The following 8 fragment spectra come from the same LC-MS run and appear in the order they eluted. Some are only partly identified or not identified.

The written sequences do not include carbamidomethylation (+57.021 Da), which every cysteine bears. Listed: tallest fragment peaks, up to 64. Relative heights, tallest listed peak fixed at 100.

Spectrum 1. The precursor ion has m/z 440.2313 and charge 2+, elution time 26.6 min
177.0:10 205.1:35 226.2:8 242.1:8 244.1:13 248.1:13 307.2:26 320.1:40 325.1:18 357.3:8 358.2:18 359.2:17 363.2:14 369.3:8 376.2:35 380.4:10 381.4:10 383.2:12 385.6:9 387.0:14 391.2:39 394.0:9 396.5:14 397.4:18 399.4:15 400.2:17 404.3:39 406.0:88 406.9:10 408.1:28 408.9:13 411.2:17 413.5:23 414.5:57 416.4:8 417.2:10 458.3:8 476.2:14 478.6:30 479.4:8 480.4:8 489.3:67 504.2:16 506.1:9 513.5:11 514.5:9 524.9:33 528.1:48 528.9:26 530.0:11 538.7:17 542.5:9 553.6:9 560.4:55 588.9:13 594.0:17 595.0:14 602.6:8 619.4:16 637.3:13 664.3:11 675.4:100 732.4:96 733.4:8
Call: FGDAIQTK
Certainty: very high
PTMs: none; Protein's organism: Rattus norvegicus; Order taken from the database: none
Fragment annotation: 177.0 a2, 205.1 b2, 248.1 y2, 320.1 b3, 376.2 y3, 391.2 b4, 489.3 y4, 504.2 b5, 560.4 y5, 675.4 y6, 732.4 y7, 733.4 b7

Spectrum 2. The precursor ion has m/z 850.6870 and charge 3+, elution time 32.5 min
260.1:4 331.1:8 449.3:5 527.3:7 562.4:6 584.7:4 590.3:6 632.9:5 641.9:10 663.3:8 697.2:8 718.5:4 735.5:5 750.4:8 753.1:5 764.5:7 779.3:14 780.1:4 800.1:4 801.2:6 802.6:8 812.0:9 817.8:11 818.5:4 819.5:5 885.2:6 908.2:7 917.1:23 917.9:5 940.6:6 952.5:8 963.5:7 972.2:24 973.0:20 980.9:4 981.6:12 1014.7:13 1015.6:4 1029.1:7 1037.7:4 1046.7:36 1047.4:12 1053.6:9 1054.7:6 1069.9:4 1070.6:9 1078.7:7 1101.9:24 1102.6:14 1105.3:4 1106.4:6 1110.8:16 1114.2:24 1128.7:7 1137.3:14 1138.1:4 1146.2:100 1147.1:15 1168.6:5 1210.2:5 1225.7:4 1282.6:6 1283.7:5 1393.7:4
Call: MQAQMQM[+15.9949]QM[+15.9949]QGGDTDSSTLGHHV
Certainty: very high
PTMs: oxidation on M7 and oxidation on M9; Protein's organism: Rattus norvegicus; Order taken from the database: M7-Q8, M9-Q10, D15-S16, S17-T18, G20-H22
Fragment annotation: 260.1 b2, 331.1 b3, 449.3 y4, 527.3 y10 2+, 562.4 y5, 584.7 y11 2+, 590.3 b5, 632.9 y13-H2O 2+, 641.9 y13 2+, 718.5 b6, 750.4 y7, 779.3 y15 2+, 812.0 b22 3+, 819.5 y8-H2O, 917.1 y17 2+, 952.5 y9, 972.2 y18-H2O 2+, 980.9 y18 2+, 1046.7 y19 2+, 1053.6 y10, 1054.7 y10 13C, 1110.8 y20 2+, 1137.3 y21-H2O 2+, 1146.2 y21 2+, 1168.6 y11, 1210.2 y22 2+, 1225.7 y12, 1282.6 y13, 1283.7 y13 13C

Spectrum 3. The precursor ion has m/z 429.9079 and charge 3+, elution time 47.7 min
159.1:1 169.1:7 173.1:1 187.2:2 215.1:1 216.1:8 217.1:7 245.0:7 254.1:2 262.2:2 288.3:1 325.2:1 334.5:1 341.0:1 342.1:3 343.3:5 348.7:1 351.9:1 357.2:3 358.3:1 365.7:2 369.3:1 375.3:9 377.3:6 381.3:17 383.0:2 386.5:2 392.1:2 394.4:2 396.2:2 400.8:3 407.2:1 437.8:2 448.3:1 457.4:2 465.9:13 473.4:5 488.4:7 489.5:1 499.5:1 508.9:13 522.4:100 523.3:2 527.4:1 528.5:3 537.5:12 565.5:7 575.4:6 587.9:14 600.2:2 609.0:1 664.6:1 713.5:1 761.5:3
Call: [+42.0106]-M[+15.9949]GQLQLALSLR
Certainty: low
Fragment annotation: 375.3 y3 or b3

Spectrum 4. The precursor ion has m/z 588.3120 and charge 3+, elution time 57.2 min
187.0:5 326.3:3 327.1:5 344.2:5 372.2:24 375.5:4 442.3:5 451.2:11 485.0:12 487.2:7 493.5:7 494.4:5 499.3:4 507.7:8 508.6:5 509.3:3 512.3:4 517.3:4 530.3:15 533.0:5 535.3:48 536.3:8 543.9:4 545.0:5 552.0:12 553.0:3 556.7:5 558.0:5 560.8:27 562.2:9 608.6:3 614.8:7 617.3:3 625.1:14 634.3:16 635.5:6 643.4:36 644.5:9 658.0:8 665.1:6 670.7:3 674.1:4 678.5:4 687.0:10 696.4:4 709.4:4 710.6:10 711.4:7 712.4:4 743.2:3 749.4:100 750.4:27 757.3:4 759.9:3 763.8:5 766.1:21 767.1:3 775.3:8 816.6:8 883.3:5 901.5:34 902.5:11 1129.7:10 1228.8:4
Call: ITSDLLSNGIDVYPQK
Certainty: very high
PTMs: none; Order taken from the database: I1-T2, S3-D4, S7-G9, P14-K16
Fragment annotation: 372.2 y3, 442.3 b9-H2O 2+, 451.2 b9 2+ or y8-H2O 2+, 507.7 b10 2+, 512.3 b5-H2O, 530.3 b5, 535.3 y4, 536.3 y4 13C, 552.0 y10-H2O 2+, 560.8 y10 2+, 614.8 b12 2+, 634.3 y5, 635.5 y5 13C, 643.4 b6, 644.5 b6 13C, 674.1 y12 2+, 696.4 b13 2+, 749.4 y6, 750.4 y6 13C, 766.1 y14-H2O 2+, 775.3 y14 2+, 901.5 b9, 902.5 b9 13C, 1129.7 b11, 1228.8 b12

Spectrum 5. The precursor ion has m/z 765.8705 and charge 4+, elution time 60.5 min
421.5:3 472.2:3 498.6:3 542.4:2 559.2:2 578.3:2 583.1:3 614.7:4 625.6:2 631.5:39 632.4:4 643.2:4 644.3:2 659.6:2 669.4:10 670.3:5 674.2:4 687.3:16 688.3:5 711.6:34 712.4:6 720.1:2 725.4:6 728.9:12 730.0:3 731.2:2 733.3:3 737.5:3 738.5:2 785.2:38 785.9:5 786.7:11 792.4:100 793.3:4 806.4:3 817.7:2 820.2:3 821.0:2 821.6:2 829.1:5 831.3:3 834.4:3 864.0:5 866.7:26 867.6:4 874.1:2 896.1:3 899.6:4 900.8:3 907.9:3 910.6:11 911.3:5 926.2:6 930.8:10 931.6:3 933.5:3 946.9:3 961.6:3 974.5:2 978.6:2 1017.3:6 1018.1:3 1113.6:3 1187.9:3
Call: ATLWSQPSDSQQYFCPPAPLSPSSRPR
Certainty: very high
PTMs: only the fixed ones; Protein's organism: Rattus norvegicus; Order taken from the database: A1-W4, P7-Q11, P16-P19, L20-R27
Fragment annotation: 472.2 b4, 559.2 b5, 631.5 y12 2+, 669.4 b6-H2O, 687.3 b6, 688.3 b6 13C, 711.6 y13 2+, 785.2 y14 2+, 786.7 y7 or y21-NH3 3+, 792.4 y21 3+, 866.7 y15 2+, 899.6 y8, 930.8 y16 2+

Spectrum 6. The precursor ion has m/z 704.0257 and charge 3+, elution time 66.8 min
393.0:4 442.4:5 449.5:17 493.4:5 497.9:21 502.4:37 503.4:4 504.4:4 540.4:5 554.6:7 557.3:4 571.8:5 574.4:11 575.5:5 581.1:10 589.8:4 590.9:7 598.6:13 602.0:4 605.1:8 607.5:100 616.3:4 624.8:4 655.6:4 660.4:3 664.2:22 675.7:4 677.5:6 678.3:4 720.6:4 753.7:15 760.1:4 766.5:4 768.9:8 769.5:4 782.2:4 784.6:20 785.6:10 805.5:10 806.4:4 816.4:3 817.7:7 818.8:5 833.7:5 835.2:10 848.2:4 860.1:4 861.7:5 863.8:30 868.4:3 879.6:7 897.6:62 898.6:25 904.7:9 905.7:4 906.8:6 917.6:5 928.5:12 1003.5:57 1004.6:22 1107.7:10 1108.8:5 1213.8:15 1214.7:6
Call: M[+15.9949]ESPIPILPLPTPDSETEK
Certainty: high
PTMs: oxidation on M1; Order taken from the database: M1-E2, S3-I5, P11-T12, P13-K19
Fragment annotation: 449.5 b8 2+, 497.9 b9 2+, 502.4 y9 2+, 554.6 b10 2+, 574.4 b5, 598.6 y11-H2O 2+, 607.5 y11 2+, 664.2 y12 2+, 720.6 y13 2+, 784.6 b7, 785.6 b7 13C, 805.5 y7, 806.4 y7 13C, 879.6 b8-H2O, 897.6 b8, 898.6 b8 13C, 917.6 y17 2+, 1003.5 y9, 1004.6 y9 13C, 1107.7 b10, 1108.8 b10 13C, 1213.8 y11, 1214.7 y11 13C

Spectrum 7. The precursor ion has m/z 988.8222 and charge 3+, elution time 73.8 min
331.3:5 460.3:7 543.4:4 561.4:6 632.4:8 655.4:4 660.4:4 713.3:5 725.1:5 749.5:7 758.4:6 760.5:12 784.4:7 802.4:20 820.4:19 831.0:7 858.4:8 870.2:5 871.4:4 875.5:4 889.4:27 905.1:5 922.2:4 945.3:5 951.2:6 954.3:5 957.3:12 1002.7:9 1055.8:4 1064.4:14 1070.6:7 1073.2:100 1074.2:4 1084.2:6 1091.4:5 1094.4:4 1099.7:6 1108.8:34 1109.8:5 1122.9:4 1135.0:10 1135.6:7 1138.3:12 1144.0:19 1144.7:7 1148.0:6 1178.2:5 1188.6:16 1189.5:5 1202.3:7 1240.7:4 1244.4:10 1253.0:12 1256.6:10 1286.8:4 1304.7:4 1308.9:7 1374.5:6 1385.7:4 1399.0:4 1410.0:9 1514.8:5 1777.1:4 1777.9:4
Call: VFSGSTVAAPEEEPFEVWLEQATEIAK
Certainty: very high
PTMs: none; Protein's organism: Rattus norvegicus; Order taken from the database: V1-V7, P10-E13, P14-V17, I25-A26
Fragment annotation: 331.3 y3, 460.3 y4, 543.4 y5-H2O, 561.4 y5, 632.4 y6, 660.4 b7-H2O, 749.5 b8, 760.5 y7, 802.4 b9-H2O, 820.4 b9, 871.4 y8-H2O, 889.4 y8, 1002.7 y9, 1064.4 y18-H2O 2+ or y18-NH3 2+, 1073.2 y18 2+, 1108.8 y19 2+, 1135.0 y20-H2O 2+, 1144.0 y20 2+, 1188.6 y10, 1189.5 y10 13C, 1244.4 y22 2+ or b23-H2O 2+, 1253.0 b23 2+, 1304.7 b13, 1410.0 b26 2+

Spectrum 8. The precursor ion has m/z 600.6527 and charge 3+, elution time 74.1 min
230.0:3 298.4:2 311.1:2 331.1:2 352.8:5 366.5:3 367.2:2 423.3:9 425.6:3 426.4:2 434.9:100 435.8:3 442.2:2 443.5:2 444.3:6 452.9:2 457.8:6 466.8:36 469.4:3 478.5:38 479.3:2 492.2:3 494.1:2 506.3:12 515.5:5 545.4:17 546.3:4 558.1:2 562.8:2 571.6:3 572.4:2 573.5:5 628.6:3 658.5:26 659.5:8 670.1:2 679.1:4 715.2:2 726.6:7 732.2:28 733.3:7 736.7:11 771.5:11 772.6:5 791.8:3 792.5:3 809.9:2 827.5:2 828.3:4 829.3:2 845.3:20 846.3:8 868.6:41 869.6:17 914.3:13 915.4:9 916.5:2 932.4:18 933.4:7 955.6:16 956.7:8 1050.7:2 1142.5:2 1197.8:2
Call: YM[+15.9949]NCFLSPLLTLLAK
Certainty: very high
PTMs: oxidation on M2; Order taken from the database: Y1-M2, N3-F5, L13-K15
Fragment annotation: 311.1 b2, 331.1 y3, 423.3 b6 2+, 434.9 y8 2+, 444.3 y4, 457.8 b7-H2O 2+, 466.8 b7 2+, 469.4 y9-H2O 2+, 478.5 y9 2+, 506.3 b8-H2O 2+, 515.5 b8 2+, 545.4 y5, 546.3 y5 13C, 562.8 b9-H2O 2+, 658.5 y6, 659.5 y6 13C, 679.1 b11 2+, 715.2 b5-NH3, 732.2 b5, 733.3 b5 13C, 736.7 y13-H2O 2+, 771.5 y7, 772.6 y7 13C, 828.3 b6-NH3, 829.3 b6-NH3 13C, 845.3 b6, 846.3 b6 13C, 868.6 y8, 869.6 y8 13C, 914.3 b7-H2O, 915.4 b7-H2O 13C, 932.4 b7, 933.4 b7 13C, 955.6 y9, 956.7 y9 13C, 1142.5 b9

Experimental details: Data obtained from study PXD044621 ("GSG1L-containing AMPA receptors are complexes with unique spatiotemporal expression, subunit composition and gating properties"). The origin of the sample is Rattus norvegicus. Conditions of this sample: material: brain membranes; extract: affinity purified protein complexes, in-gel tryptic digest. The protein sample was treated with trypsin for digestion. The peptides were measured on LTQ Orbitrap Elite. Fragment tolerance: 0.5 m/z.